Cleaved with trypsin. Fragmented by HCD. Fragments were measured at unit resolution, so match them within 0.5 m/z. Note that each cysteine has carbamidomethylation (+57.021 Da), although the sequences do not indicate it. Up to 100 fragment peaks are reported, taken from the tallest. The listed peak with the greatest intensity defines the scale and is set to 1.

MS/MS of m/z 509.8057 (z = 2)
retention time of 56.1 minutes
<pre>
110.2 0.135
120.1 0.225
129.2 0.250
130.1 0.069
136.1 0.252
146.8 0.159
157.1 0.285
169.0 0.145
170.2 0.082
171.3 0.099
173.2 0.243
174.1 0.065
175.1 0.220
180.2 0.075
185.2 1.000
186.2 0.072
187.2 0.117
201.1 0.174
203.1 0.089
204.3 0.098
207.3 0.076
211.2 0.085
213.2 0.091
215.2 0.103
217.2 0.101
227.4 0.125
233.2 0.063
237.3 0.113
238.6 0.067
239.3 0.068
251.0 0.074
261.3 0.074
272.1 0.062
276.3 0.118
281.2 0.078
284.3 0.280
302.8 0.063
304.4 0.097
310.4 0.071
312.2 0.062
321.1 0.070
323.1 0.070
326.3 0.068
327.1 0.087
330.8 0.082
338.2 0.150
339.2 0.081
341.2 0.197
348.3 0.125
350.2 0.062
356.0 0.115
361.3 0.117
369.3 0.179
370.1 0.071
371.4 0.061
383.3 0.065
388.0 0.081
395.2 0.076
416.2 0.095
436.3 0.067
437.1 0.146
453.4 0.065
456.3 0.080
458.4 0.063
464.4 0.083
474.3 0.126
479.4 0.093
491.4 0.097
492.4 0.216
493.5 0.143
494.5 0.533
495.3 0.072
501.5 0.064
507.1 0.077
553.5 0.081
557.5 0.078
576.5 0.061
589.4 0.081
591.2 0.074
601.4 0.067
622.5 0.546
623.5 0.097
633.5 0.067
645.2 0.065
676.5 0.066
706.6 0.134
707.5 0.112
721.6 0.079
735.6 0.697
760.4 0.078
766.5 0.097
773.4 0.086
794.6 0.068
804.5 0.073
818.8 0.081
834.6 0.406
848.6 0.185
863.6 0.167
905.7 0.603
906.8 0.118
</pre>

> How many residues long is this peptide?
The peptide has 9 residues.

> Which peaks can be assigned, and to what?
mz,ion
136.1,imm Y
157.1,a2 or y1-H2O
175.1,y1
185.2,b2
284.3,b3
338.2,y2
494.5,y4
495.3,y4 isotope
622.5,y5
623.5,y5 isotope
735.6,y6
834.6,y7
905.7,y8
906.8,y8 isotope

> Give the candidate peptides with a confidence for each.
IAVIQGVYR
ID confidence: confident

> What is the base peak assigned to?
The peak at m/z 185.2 is b2: the first 2 residues (IA), charge 1+.

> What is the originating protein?
ribonucleoside-diphosphate reductase (DR_B0109, Q9RZL6), residues 156 to 164.

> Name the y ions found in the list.
y1, y2, y4, y5, y6, y7 and y8.

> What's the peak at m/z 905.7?
For m/z 905.7, the assignment is y8: the last 8 residues (AVIQGVYR), charge 1+.